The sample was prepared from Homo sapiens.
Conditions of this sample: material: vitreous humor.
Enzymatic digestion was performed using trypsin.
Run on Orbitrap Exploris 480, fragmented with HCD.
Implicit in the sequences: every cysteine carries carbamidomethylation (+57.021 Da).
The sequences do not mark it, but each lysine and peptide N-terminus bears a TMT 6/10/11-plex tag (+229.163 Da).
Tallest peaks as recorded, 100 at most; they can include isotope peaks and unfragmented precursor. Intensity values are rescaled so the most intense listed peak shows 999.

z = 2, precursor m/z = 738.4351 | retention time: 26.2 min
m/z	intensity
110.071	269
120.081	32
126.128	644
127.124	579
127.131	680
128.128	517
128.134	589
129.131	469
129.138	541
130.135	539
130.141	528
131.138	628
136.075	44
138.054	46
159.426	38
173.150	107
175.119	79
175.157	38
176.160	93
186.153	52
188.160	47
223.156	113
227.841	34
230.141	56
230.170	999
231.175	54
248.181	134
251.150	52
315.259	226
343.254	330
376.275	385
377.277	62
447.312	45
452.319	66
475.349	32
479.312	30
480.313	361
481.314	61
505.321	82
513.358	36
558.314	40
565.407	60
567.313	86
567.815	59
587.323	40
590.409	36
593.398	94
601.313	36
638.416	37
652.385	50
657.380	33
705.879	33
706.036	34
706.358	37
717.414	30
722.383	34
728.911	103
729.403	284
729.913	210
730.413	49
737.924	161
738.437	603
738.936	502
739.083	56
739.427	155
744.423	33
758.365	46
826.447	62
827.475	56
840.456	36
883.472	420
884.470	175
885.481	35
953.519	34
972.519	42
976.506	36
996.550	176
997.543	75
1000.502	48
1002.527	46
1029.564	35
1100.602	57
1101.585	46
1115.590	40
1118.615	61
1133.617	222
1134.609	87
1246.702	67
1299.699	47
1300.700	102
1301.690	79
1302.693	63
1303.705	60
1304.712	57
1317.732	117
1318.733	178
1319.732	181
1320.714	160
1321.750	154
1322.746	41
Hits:
- IHIGSSFEK | 99%
PTMs: only the fixed ones | Elemental formula: C62[13C]8H112N14[15N]2O18 | Calculated mass: 1474.8550 Da | Precursor mass error: +0.5 ppm | Source protein: Carboxypeptidase B2 (CPB2, Q96IY4) | Residues: 147-155 | Precursor neutral mass: 1474.856 Da
Ions assigned: 230.17 whole tag, 127.13 reporter, 126.13 reporter, 131.14 reporter, 738.44 p(2+), 128.13 reporter, 127.12 reporter, 129.14 reporter, 130.14 reporter, 130.14 reporter, 128.13 reporter, 738.94 p(2+) M+1, 129.13 reporter, 883.47 y6, 376.28 y1, 480.31 b2, 343.25 b1, 110.07 H immonium, 315.26 a1, 1133.62 y8, 996.55 y7, 884.47 y6 M+1, 223.16 int(HI-28), 593.40 b3, 567.31 y8(2+), 505.32 y2, 452.32 a2, 377.28 y1 M+1, 826.45 y5, 481.31 b2 M+1, 565.41 a3, 567.82 y8(2+) M+1, 1100.60 b8, 231.18 whole tag M+1, 251.15 int(HI), 652.39 y3, 558.31 y8-18(2+), 1115.59 y8-18, 885.48 y6 M+2, 722.38 y4-17, 120.08 F immonium